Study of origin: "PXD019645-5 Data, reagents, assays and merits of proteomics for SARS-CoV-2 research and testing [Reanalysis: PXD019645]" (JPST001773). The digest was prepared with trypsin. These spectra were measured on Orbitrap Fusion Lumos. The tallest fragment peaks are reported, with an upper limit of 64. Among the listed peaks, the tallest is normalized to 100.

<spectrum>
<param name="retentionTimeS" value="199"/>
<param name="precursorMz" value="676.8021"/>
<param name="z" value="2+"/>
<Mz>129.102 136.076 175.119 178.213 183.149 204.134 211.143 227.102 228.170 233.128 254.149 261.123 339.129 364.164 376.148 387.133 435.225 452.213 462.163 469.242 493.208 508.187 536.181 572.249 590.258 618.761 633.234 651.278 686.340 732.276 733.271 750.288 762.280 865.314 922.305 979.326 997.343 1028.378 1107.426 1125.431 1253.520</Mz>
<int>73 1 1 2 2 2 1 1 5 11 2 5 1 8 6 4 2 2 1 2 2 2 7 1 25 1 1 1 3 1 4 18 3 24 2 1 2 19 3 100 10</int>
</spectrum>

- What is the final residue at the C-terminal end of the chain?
  Residue: lysine (K).

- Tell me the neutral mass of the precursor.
  Evaluating 2 × (m/z − 1.00728) gives 1351.590 Da.

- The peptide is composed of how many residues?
  11 residues in total.

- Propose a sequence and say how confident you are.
  VKPYDC[+57.0215]PEC[+57.0215]GK [99%]

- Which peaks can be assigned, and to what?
  y9 = 1125.431, y1-H2O = 129.102, y5 = 590.258, y7 = 865.314, y8 = 1028.378, y6 = 750.288, internal-PY-CO = 233.128, y10 = 1253.520, y3 = 364.164, internal-PYDC[+57.0215] = 536.181, internal-PYD = 376.148, b2 = 228.170, internal-PY = 261.123, internal-C[+57.0215]PE = 387.133, y9-H2O = 1107.426, y2 = 204.134, y4 = 493.208, b2-NH3 = 211.143, internal-PYDC[+57.0215]P = 633.234, Imm-Y = 136.076, y6-H2O = 732.276, internal-PE = 227.102, y5-H2O = 572.249

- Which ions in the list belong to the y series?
  y2, y3, y4, y5, y6, y7, y8, y9 and y10.